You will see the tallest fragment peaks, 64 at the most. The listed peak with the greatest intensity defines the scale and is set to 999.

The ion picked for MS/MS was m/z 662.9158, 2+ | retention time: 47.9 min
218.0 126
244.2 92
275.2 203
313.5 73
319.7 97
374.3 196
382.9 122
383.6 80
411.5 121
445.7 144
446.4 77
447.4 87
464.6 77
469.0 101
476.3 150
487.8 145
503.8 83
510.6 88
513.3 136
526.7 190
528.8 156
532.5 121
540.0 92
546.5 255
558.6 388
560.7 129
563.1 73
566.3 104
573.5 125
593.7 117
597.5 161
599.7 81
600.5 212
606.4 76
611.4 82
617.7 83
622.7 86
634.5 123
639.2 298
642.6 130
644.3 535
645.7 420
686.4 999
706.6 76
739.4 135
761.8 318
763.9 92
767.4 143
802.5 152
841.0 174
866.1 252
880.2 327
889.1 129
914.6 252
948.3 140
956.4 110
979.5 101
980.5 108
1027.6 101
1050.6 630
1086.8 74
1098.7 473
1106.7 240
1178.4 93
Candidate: IIALDLGALVAGAK 0.99
Share of listed intensity explained: 35% | Bond coverage: 9 of 13 | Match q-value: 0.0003 | From protein: Chaperone protein ClpB (clpB, A0ABY6HJ26) | Organism: Acetobacterium wieringae | Precursor neutral mass: 1323.817 Da
Peaks accounted for:
218.0 126 y(2)
244.2 92 ?
275.2 203 y(3)
313.5 73 ?
319.7 97 ?
374.3 196 ?
382.9 122 ?
383.6 80 ?
411.5 121 b(4)
445.7 144 ?
446.4 77 ?
447.4 87 ?
464.6 77 ?
469.0 101 ?
476.3 150 ?
487.8 145 ?
503.8 83 ?
510.6 88 ?
513.3 136 ?
526.7 190 ?
528.8 156 ?
532.5 121 ?
540.0 92 ?
546.5 255 ?
558.6 388 y(6)
560.7 129 ?
563.1 73 ?
566.3 104 ?
573.5 125 ?
593.7 117 ?
597.5 161 ?
599.7 81 ?
600.5 212 ?
606.4 76 y(13)++
611.4 82 a(6)
617.7 83 ?
622.7 86 ?
634.5 123 ?
639.2 298 b(6)
642.6 130 ?
644.3 535 ?
645.7 420 ?
686.4 999 y(8)
706.6 76 ?
739.4 135 ?
761.8 318 ?
763.9 92 ?
767.4 143 b(8)
802.5 152 ?
841.0 174 ?
866.1 252 ?
880.2 327 ?
889.1 129 ?
914.6 252 y(10)
948.3 140 ?
956.4 110 ?
979.5 101 b(10)
980.5 108 ?
1027.6 101 y(11)
1050.6 630 b(11)
1086.8 74 ?
1098.7 473 y(12)
1106.7 240 ?
1178.4 93 ?

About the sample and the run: Organisms in this study: Acetobacterium wieringae and Anaerotignum neopropionicum DSM 3847. Sample conditions: strain: Acetobacterium wieringae strain JM + Anaerotignum neopropionicum DSM 3847; material: cell pellet; treatment: carbon monoxide with 20 mM acetate; medium: basal medium with 1 mM formate, 0.1 g/L yeast extract, 20 mM acetate, CO/N2/CO2 (50:30:20) headspace; time: day 4; extract: SDS lysate, in-gel trypsin digest; fraction: gel slice 1. Enzymatic digestion was performed using trypsin. Spectra were recorded on LTQ Orbitrap using CID fragmentation. Fragment m/z values are accurate only to about 0.5.